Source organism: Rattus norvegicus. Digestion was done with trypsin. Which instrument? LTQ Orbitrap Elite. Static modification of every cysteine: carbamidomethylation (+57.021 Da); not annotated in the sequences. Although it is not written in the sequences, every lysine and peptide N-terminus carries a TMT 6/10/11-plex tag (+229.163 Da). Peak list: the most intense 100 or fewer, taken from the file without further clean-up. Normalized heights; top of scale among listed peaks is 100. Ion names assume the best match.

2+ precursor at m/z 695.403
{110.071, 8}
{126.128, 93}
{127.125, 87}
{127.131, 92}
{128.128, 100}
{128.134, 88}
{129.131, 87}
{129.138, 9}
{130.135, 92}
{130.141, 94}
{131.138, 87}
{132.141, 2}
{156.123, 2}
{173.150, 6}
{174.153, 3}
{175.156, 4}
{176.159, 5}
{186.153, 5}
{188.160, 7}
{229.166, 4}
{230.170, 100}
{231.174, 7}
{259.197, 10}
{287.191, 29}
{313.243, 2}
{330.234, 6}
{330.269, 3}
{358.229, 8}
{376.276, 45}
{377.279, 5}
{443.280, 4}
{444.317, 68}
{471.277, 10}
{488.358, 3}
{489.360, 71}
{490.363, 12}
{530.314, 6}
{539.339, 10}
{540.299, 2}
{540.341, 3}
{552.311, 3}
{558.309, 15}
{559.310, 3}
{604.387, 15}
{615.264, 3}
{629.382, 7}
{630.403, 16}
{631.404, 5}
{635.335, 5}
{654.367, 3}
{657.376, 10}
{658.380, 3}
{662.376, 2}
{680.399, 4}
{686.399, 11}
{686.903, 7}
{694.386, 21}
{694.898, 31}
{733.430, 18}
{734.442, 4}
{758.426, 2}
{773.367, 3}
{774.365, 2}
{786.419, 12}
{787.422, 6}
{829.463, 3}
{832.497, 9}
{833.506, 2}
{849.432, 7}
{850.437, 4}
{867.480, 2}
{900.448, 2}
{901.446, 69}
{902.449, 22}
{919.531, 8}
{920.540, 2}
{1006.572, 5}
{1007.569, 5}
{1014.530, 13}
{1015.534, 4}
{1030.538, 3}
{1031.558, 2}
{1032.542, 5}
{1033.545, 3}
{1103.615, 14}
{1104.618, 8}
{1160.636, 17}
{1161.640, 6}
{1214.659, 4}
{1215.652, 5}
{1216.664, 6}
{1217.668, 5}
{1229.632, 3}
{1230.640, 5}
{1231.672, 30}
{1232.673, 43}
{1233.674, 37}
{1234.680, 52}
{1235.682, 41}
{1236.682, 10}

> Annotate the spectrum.
y1 +K: 376.276
y2 +I: 489.360
y3 +D: 604.387
y4 +E: 733.430
y5 +V: 832.497
y6 +S: 919.531
y8 +PS: 1103.615
y8^2: 552.311
b1 +G: 287.191
b3 +PS: 471.277
b4 +S: 558.309
b5 +V: 657.376
b6 +E: 786.419
b7 +D: 901.446
b8 +I: 1014.530
b4-H2O: 540.299
a1: 259.197
a3: 443.280
a4: 530.314
a5: 629.382
a6: 758.426
precursor-H2O^2: 686.399
internal PSSVED: 615.264
intact tag: 230.170
reporter ion: 126.128
reporter ion: 127.125
reporter ion: 127.131
reporter ion: 128.128
reporter ion: 128.134
reporter ion: 129.131
reporter ion: 129.138
reporter ion: 130.135
reporter ion: 130.141
reporter ion: 131.138
reporter ion iso1: 132.141
intact tag iso1: 231.174
y1 iso1: 377.279
y2 iso1: 490.363
b4 iso1: 559.310
b5 iso1: 658.380
precursor-H2O^2 iso1: 686.903
b6 iso1: 787.422
y5 iso1: 833.506
b7 iso1: 902.449
y6 iso1: 920.540
b8 iso1: 1015.534
y8 iso1: 1104.618

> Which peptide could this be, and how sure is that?
GPSSVEDIK
How sure: 99%